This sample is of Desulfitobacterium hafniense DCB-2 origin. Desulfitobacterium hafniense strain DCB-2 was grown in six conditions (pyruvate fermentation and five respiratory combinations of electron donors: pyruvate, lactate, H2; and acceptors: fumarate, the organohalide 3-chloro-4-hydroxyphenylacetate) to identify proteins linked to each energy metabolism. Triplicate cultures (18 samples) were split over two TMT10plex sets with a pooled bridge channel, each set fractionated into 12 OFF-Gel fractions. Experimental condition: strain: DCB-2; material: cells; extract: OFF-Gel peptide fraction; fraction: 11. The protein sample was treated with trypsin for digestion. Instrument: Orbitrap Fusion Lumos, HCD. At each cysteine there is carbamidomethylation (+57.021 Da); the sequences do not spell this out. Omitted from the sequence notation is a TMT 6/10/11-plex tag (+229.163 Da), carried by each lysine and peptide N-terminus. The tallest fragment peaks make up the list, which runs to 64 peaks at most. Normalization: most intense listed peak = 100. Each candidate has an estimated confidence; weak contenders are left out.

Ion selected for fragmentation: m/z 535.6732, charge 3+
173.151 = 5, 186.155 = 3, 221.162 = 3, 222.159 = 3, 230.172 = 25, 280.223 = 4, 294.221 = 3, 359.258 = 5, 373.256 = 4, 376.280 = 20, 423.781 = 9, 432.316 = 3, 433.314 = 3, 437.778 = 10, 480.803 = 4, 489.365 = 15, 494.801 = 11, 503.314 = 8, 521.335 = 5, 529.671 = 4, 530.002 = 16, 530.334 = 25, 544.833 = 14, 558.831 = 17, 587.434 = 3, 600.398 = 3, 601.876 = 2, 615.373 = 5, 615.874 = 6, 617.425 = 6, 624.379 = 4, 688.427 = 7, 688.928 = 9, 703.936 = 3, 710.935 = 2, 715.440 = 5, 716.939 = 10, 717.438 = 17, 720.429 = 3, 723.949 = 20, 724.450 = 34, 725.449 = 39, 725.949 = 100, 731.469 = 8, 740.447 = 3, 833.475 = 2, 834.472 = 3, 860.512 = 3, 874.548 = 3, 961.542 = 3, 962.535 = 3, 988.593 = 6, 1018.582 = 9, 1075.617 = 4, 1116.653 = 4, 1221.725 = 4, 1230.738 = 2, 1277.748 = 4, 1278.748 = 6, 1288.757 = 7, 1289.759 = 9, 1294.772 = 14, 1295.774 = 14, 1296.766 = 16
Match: KGTENQLK [0.99]
Calculated monoisotopic mass: 1603.9866 Da; Error: +7.0 ppm; Matched intensity: 33%; Backbone bonds with an ion: 6 of 7; Taxon: Desulfitobacterium hafniense; Neutral mass: 1603.998 Da; Stretches of unproven order: G2-T3
Peak assignments: {"cleaved tag": 230.17, "b(1)²⁺": 294.22, "b(3)²⁺": 373.26, "y(1)": 376.28, "b(4)²⁺": 437.78, "y(2)": 489.37, "b(5)²⁺": 494.80, "precursor-H2O³⁺": 529.67, "precursor-NH3³⁺": 530.00, "precursor-NH3³⁺ 13C": 530.33, "b(6)²⁺": 558.83, "b(1)": 587.43, "y(3)-NH3": 600.40, "b(7)²⁺": 615.37, "b(7)²⁺ 13C": 615.87, "y(3)": 617.43, "y(4)": 731.47, "y(5)": 860.51, "b(4)": 874.55, "b(5)": 988.59, "y(7)": 1018.58, "b(6)": 1116.65}